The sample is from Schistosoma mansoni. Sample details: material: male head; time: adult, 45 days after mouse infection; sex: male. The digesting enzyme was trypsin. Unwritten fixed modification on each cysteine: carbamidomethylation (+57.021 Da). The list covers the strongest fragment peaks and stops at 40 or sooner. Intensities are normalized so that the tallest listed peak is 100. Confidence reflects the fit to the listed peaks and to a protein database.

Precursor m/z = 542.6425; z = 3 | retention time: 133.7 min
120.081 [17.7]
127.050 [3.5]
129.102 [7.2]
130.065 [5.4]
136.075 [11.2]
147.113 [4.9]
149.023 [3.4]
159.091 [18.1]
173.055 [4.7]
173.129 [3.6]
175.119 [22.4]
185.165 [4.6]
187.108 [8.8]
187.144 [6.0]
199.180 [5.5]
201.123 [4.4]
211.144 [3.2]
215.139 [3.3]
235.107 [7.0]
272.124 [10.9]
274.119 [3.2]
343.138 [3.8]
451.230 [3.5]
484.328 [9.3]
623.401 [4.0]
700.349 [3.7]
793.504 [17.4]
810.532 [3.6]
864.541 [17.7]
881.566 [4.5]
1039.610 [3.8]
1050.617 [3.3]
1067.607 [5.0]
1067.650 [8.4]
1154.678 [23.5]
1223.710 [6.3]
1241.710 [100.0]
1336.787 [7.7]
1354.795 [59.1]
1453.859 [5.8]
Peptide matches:
1. GDVLSSWAGIRPLVR, 0.99
Formula: C73H120N22O20; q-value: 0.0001; Residues the ladder does not order: G1-D2, G9-R11, P12-V14
Annotated peaks: {"159.091": "imm. W", "173.055": "b2", "173.129": "internal LS-CO", "175.119": "y1", "201.123": "internal LS", "211.144": "internal PL", "272.124": "b3", "274.119": "internal SW", "484.328": "y4", "623.401": "y5-NH3", "793.504": "y7-NH3", "810.532": "y7", "864.541": "y8-NH3", "881.566": "y8", "1050.617": "y9-NH3", "1067.650": "y9", "1154.678": "y10", "1223.710": "y11-H2O", "1241.710": "y11", "1336.787": "y12-H2O", "1354.795": "y12", "1453.859": "y13"}